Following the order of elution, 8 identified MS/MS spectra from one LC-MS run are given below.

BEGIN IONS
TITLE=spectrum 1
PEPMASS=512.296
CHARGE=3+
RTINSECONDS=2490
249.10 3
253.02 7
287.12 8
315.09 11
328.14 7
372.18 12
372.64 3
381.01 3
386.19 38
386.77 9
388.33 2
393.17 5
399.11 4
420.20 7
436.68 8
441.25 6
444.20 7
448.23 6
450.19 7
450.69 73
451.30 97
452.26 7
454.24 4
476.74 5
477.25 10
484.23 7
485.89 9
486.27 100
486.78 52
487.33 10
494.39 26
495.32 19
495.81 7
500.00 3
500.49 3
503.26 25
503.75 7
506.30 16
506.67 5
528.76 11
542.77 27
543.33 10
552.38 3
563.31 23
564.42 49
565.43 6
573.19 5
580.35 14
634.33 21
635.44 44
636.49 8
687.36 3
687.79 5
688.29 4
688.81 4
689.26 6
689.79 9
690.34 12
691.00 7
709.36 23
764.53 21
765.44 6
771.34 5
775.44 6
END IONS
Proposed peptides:
- (tmtpro)-EEAHEAIK(tmtpro) (0.99)
PTMs: a TMTpro tag on the N-terminus and a TMTpro tag on K8
Backbone bonds with an ion: 6 of 7
Fragment annotation: [(386.19, "b4²⁺"), (450.69, "b5²⁺"), (451.30, "y1"), (452.26, "y1+i"), (477.25, "b6-H2O²⁺"), (486.27, "b6²⁺"), (506.30, "p-H2O³⁺"), (563.31, "b2"), (564.42, "y2"), (565.43, "y2+i"), (634.33, "b3"), (635.44, "y3"), (636.49, "y3+i"), (764.53, "y4"), (765.44, "y4+i"), (771.34, "b4")]

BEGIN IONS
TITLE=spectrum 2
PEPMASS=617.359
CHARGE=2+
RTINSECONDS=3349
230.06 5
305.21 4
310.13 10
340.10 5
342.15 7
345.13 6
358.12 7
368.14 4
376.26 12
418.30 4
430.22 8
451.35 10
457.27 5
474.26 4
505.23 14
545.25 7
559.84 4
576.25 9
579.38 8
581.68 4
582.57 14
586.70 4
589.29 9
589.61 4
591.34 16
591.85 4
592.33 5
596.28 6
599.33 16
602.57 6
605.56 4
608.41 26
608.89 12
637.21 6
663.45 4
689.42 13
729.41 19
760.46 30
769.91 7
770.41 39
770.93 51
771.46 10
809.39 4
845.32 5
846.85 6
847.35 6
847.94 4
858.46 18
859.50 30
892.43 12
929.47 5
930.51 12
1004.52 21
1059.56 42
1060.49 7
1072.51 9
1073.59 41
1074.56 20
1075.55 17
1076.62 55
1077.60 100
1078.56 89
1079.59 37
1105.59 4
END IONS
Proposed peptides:
- (tmtpro)-AEALAVAER (0.99)
PTMs: a TMTpro tag on the N-terminus
Backbone bonds with an ion: 8 of 8
Fragment annotation: [(358.12, "y3-NH3"), (376.26, "b1"), (457.27, "y4-NH3"), (474.26, "y4"), (505.23, "b2"), (545.25, "y5"), (576.25, "b3"), (608.41, "p-H2O²⁺"), (689.42, "b4"), (729.41, "y7"), (760.46, "b5"), (858.46, "y8"), (859.50, "b6"), (930.51, "b7"), (1059.56, "b8"), (1060.49, "b8+i")]

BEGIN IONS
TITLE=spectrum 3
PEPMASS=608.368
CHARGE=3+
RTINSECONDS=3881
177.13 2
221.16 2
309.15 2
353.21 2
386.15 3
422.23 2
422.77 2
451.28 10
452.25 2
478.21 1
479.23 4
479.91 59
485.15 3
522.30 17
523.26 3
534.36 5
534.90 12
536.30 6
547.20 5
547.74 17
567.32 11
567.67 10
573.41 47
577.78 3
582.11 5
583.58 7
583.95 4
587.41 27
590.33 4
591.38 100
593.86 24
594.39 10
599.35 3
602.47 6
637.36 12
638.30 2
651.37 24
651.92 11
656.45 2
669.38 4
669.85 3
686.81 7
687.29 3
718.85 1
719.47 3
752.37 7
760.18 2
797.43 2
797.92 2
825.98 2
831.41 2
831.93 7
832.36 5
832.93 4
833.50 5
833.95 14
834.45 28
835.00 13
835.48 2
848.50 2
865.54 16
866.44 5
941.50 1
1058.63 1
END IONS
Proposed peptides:
- (tmtpro)-RVIAVDIDDAK(tmtpro) (0.99)
PTMs: a TMTpro tag on the N-terminus and a TMTpro tag on K11
Backbone bonds with an ion: 6 of 10
Fragment annotation: [(422.23, "b5²⁺"), (451.28, "y1"), (452.25, "y1+i"), (479.91, "b6²⁺"), (522.30, "y2"), (523.26, "y2+i"), (536.30, "b7²⁺"), (593.86, "b8²⁺"), (637.36, "y3"), (638.30, "y3+i"), (651.37, "b9²⁺"), (686.81, "b10²⁺"), (752.37, "y4"), (865.54, "y5"), (866.44, "y5+i")]

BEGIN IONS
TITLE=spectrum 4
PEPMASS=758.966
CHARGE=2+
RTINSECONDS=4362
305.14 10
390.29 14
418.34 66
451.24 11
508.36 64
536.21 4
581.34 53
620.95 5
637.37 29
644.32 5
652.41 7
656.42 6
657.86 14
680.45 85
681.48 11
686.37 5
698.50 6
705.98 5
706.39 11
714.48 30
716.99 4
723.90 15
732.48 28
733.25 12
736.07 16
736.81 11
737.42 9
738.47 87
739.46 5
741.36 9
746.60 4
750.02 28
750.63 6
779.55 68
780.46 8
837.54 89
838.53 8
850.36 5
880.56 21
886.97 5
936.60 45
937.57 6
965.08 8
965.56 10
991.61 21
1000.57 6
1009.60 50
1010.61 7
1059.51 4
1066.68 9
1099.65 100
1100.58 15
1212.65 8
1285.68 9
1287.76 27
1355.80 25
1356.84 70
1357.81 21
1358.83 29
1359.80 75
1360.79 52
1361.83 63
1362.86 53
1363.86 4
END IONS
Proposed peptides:
- (tmtpro)-LYVVTEGK(tmtpro) (0.99)
PTMs: a TMTpro tag on the N-terminus and a TMTpro tag on K8
Backbone bonds with an ion: 7 of 7
Fragment annotation: [(390.29, "a1"), (418.34, "b1"), (451.24, "y1"), (508.36, "y2"), (581.34, "b2"), (637.37, "y3"), (652.41, "a3"), (680.45, "b3"), (681.48, "b3+i"), (738.47, "y4"), (739.46, "y4+i"), (750.02, "p-H2O²⁺"), (779.55, "b4"), (780.46, "b4+i"), (837.54, "y5"), (838.53, "y5+i"), (880.56, "b5"), (936.60, "y6"), (937.57, "y6+i"), (991.61, "b6-H2O"), (1009.60, "b6"), (1010.61, "b6+i"), (1066.68, "b7"), (1099.65, "y7"), (1100.58, "y7+i")]

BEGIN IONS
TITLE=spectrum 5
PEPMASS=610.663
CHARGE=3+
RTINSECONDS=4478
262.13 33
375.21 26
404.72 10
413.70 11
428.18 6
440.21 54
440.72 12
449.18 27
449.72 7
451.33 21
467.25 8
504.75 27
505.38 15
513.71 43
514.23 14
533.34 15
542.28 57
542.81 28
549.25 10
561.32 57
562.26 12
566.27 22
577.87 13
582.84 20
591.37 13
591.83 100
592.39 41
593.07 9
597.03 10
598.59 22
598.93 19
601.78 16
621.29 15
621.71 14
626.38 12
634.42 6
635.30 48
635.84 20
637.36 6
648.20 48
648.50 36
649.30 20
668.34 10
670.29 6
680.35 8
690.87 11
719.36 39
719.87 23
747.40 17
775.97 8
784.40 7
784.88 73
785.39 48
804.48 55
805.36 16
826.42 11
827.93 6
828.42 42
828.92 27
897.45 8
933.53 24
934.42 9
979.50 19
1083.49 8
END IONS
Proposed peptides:
- (tmtpro)-TVYGTAEGVSWISR (0.99)
PTMs: a TMTpro tag on the N-terminus
Backbone bonds with an ion: 11 of 13
Fragment annotation: [(262.13, "y2"), (375.21, "y3"), (467.25, "y8²⁺"), (504.75, "b7-H2O²⁺"), (505.38, "b2"), (513.71, "b7²⁺"), (533.34, "b8-H2O²⁺"), (542.28, "b8²⁺"), (561.32, "y4"), (562.26, "y4+i"), (582.84, "b9-H2O²⁺"), (591.83, "b9²⁺"), (626.38, "b10-H2O²⁺"), (635.30, "b10²⁺"), (648.20, "y5"), (668.34, "b3"), (719.36, "b11-H2O²⁺"), (747.40, "y6"), (775.97, "b12-H2O²⁺"), (784.88, "b12²⁺"), (804.48, "y7"), (805.36, "y7+i"), (826.42, "b5"), (828.42, "b13²⁺"), (897.45, "b6"), (933.53, "y8"), (934.42, "y8+i"), (1083.49, "b8")]

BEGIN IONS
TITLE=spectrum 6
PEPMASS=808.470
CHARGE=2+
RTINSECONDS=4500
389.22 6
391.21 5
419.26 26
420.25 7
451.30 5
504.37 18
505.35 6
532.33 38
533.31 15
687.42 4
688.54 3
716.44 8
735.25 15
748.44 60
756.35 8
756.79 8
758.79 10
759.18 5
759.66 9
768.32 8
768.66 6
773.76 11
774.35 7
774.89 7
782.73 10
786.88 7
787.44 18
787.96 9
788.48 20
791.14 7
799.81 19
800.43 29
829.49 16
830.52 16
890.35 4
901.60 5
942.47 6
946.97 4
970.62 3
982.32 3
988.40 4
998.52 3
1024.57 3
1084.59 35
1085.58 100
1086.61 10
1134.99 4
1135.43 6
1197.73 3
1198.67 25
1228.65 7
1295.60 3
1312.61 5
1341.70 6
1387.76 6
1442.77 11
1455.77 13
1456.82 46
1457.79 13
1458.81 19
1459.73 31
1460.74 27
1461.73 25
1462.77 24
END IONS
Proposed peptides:
- (tmtpro)-NLPSLPATELTR (0.90)
PTMs: a TMTpro tag on the N-terminus
Backbone bonds with an ion: 5 of 11
Fragment annotation: [(389.22, "y3"), (391.21, "a1"), (419.26, "b1"), (420.25, "b1+i"), (504.37, "a2"), (532.33, "b2"), (533.31, "b2+i"), (716.44, "b4"), (787.44, "y7"), (800.43, "p-NH3²⁺"), (829.49, "b5"), (1084.59, "y10"), (1197.73, "y11")]

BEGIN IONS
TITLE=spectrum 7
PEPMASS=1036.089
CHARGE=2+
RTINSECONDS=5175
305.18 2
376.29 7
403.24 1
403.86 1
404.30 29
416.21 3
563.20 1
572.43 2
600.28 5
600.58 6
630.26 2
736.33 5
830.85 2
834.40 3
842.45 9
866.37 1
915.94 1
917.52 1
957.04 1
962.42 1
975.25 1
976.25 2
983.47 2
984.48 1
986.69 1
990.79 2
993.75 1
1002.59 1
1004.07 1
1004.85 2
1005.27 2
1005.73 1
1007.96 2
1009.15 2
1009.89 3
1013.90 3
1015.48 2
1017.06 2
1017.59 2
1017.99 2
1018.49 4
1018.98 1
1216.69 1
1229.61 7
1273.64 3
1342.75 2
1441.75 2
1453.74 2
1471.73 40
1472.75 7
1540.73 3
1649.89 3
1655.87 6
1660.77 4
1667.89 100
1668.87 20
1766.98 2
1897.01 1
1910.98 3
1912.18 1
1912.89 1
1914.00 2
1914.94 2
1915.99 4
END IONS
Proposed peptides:
- (tmtpro)-VPVPTGSATDLVVDLQR (0.99)
PTMs: a TMTpro tag on the N-terminus
Backbone bonds with an ion: 9 of 16
Fragment annotation: [(376.29, "a1"), (404.30, "b1"), (416.21, "y3"), (572.43, "a3"), (600.28, "b3"), (630.26, "y5"), (736.33, "y14²⁺"), (834.40, "y16²⁺"), (842.45, "y7"), (1229.61, "b10"), (1273.64, "y12"), (1342.75, "b11"), (1441.75, "b12"), (1453.74, "y14-H2O"), (1471.73, "y14"), (1472.75, "y14+i"), (1540.73, "b13"), (1649.89, "y16-H2O"), (1655.87, "b14"), (1667.89, "y16"), (1668.87, "y16+i"), (1897.01, "b16")]

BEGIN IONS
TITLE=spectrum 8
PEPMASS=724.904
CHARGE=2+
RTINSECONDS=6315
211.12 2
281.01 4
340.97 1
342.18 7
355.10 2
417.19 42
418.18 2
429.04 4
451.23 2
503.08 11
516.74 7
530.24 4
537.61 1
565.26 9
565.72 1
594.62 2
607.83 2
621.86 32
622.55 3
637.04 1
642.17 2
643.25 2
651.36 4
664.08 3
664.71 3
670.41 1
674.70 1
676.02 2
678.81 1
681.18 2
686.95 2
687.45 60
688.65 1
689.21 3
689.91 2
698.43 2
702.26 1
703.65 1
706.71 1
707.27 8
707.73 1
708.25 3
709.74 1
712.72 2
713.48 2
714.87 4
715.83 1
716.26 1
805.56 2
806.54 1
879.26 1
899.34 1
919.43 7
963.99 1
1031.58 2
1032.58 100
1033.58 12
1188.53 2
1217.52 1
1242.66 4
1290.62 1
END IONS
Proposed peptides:
- (tmtpro)-ADLSDLLPIMG (0.90)
PTMs: a TMTpro tag on the N-terminus
Backbone bonds with an ion: 3 of 10
Fragment annotation: [(417.19, "y4"), (418.18, "y4+i"), (530.24, "y5"), (919.43, "b6"), (1032.58, "b7"), (1033.58, "b7+i"), (1242.66, "b9")]

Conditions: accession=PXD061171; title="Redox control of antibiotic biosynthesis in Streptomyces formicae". Derived from Streptomyces formicae. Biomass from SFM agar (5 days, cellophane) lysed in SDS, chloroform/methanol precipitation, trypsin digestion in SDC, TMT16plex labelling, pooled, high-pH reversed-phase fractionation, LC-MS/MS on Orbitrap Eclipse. The sample: material: whole-cell biomass; medium: SFM agar; time: 5 days growth. Enzyme: trypsin. Instrument and fragmentation method: Orbitrap Eclipse, CID. The fragment scans are low resolution (about ±0.5 m/z).